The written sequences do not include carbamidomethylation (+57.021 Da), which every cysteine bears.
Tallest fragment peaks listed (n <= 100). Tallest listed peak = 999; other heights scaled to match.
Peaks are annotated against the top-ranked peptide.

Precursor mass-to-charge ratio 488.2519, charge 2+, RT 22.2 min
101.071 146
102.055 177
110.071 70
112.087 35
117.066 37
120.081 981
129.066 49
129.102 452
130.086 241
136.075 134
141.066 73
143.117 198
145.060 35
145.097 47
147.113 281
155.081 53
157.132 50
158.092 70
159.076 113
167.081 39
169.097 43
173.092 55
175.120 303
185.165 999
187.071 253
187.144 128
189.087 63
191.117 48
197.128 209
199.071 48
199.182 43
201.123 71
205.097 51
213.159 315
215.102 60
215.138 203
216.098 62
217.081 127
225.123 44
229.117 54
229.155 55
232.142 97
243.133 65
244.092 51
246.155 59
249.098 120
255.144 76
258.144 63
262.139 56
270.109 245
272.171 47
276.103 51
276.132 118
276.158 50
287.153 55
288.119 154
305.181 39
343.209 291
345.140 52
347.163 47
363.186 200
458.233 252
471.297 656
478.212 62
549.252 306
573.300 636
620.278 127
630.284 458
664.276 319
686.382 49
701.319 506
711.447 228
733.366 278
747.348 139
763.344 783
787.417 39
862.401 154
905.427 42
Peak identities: y(1) +K (147.11), y(2) +D (262.14), y(3) +T (363.19), y(4) +D (478.21), y(5) +A (549.25), y(6) +D (664.28), y(7) +V (763.34), y(8) +V (862.40), b(2) +LV (213.16), y(1)-H2O (129.10), y(1)-NH3 (130.09), a(2) (185.17), int(ADT-H2O) (270.11), int(ADT) (288.12)
Putative peptide: LVVDADTDK, 0.99
PTMs: none
Calculated monoisotopic mass: 974.4920 Da
Mass error: -2.9 ppm
Explained intensity: 34%
Cleavages seen: 8 of 8
Precursor neutral mass: 974.489 Da
Residues the ladder does not order: none

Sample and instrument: The enzyme used for digestion was trypsin. Recorded with HCD fragmentation (instrument: Q Exactive).